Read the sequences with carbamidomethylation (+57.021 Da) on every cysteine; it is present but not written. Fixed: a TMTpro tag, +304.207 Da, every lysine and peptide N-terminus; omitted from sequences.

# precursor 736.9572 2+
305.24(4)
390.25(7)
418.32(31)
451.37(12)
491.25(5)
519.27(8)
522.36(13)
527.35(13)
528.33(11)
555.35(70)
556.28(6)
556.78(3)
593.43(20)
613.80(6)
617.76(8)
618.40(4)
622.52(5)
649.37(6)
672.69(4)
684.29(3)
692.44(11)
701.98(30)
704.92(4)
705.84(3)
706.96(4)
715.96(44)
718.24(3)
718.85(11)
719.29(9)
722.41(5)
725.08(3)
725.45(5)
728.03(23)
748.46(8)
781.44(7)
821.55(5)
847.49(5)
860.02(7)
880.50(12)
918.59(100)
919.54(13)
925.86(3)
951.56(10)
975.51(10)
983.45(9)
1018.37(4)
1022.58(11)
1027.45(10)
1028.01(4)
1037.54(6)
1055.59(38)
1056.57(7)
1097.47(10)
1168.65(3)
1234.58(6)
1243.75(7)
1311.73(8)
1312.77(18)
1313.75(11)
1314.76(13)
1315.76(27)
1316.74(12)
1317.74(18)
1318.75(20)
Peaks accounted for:
y1 +K 451.37
y2 +A 522.36
y3 +A 593.43
y4 +V 692.44
y5 +E 821.55
y6 +P 918.59
y7 +H 1055.59
b1 +L 418.32
b2 +H 555.35
b4 +PE 781.44
b5 +V 880.50
b6 +A 951.56
b7 +A 1022.58
y7-H2O 1037.54
y7-H2O 2+ 519.27
a1 390.25
a2 527.35
precursor-H2O 2+ 728.03
b2 M+1 556.28
y6 M+1 919.54
y7 M+1 1056.57
Peptide call: LHPEVAAK
Match confidence: 99%
Mass error: -0.6 ppm; Explained intensity: 52%; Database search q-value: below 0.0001; Precursor neutral mass: 1471.900 Da; Order taken from the database: none

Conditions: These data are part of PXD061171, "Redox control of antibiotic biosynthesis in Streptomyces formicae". In terms of species, the sample is from Streptomyces formicae. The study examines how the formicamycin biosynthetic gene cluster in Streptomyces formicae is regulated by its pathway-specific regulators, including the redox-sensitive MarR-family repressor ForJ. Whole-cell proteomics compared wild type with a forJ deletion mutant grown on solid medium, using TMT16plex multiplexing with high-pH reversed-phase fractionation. Cleavage enzyme: trypsin. Instrument used: Orbitrap Eclipse. Fragmentation used: CID. Expect fragment mass errors of up to 0.5 m/z.